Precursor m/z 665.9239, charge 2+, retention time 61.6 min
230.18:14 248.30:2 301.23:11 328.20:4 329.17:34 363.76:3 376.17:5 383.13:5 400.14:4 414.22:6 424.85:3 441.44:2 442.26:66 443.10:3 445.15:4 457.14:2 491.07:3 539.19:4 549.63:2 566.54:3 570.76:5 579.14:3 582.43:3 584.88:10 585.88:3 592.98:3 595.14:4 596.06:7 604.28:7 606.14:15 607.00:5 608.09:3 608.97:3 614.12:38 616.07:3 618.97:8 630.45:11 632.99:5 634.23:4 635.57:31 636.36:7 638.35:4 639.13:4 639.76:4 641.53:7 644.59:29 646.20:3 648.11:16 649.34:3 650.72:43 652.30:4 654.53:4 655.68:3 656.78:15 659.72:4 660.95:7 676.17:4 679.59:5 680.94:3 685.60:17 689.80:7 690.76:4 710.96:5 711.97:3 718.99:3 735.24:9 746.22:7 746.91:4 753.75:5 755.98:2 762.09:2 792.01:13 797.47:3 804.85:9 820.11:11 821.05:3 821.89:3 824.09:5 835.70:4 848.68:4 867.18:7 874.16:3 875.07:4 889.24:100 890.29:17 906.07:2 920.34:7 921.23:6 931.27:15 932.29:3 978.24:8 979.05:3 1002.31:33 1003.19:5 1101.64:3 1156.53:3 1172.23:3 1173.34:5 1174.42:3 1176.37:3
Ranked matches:
- (tmt)-VLPPVPVPQR [very likely, 95%]
Formula: C60[13C]4H108N15[15N]O14
Explained intensity: 38%
Bond coverage: 6 of 9
Source protein: Mannosyl-oligosaccharide 1,2-alpha-mannosidase IB (Man1a2, P39098)
Taxon: Mus musculus
Precursor neutral mass: 1329.833 Da
Ion assignments:
  301.23 a1
  329.17 b1
  442.26 b2
  443.10 b2 iso1
  539.19 b3
  596.06 y5
  656.78 p-H2O++
  735.24 b5
  792.01 y7
  889.24 y8
  890.29 y8 iso1
  931.27 b7
  932.29 b7 iso1
  1002.31 y9
  1003.19 y9 iso1
  1156.53 b9

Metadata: Species sampled: Mus musculus. Proteins were cut into peptides with trypsin. The spectra were recorded with CID fragmentation. The fragment scans are low resolution (about ±0.5 m/z).